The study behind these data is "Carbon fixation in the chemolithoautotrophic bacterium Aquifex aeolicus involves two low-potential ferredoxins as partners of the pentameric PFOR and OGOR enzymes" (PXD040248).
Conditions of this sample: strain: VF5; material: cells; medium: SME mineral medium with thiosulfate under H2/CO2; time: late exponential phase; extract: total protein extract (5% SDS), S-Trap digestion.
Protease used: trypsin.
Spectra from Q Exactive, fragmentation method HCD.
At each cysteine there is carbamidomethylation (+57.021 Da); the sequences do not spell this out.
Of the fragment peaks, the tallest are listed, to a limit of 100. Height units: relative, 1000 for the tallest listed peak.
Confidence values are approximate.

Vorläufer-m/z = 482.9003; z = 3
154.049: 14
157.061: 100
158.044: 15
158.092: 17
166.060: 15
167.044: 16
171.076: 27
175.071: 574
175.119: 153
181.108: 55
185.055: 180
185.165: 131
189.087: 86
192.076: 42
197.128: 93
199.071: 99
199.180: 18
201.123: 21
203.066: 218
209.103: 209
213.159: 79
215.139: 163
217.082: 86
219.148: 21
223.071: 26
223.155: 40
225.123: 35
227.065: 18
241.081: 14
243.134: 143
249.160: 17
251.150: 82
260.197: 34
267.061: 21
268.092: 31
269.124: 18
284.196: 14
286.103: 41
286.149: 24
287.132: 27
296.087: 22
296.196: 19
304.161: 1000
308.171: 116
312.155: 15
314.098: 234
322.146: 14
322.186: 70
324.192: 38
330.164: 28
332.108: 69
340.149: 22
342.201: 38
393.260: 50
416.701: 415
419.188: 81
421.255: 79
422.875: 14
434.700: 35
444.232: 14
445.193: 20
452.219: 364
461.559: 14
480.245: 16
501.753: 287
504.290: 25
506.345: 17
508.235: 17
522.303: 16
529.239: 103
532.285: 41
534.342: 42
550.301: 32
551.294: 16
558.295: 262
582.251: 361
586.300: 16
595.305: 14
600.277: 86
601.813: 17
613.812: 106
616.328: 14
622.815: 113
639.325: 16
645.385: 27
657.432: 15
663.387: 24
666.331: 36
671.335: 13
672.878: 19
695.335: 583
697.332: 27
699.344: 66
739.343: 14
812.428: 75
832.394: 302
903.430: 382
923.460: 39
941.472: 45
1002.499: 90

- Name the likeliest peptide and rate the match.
  DSELVAHLYDER [99%]

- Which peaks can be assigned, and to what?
  - y1-NH3, 158.09
- a2, 175.07
- y1, 175.12
- internal AH-CO, 181.11
- b2-H2O, 185.06
- internal LV-CO, 185.17
- internal SE-CO, 189.09
- internal SE-H2O, 199.07
- b2, 203.07
- internal AH, 209.10
- internal LV, 213.16
- internal EL-CO, 215.14
- internal SE, 217.08
- internal HL-CO, 223.16
- internal EL-H2O, 225.12
- internal EL, 243.13
- internal HL, 251.15
- internal LVA, 284.20
- y2-H2O, 286.15
- y2-NH3, 287.13
- y2, 304.16
- internal VAH, 308.17
- internal SEL-H2O, 312.16
- b3-H2O, 314.10
- internal AHL, 322.19
- internal ELV-H2O, 324.19
- internal SEL, 330.16
- b3, 332.11
- internal ELV, 342.20
- y6^2+, 416.70
- y3, 419.19
- internal LVAH, 421.26
- b4, 445.19
- y7^2+, 452.22
- y8^2+, 501.75
- internal HLYD, 529.24
- y9^2+, 558.30
- y4, 582.25
- y10-H2O^2+, 613.81
- y10^2+, 622.82
- y11^2+, 666.33
- y5, 695.34
- y6, 832.39
- y7, 903.43
- y8, 1002.50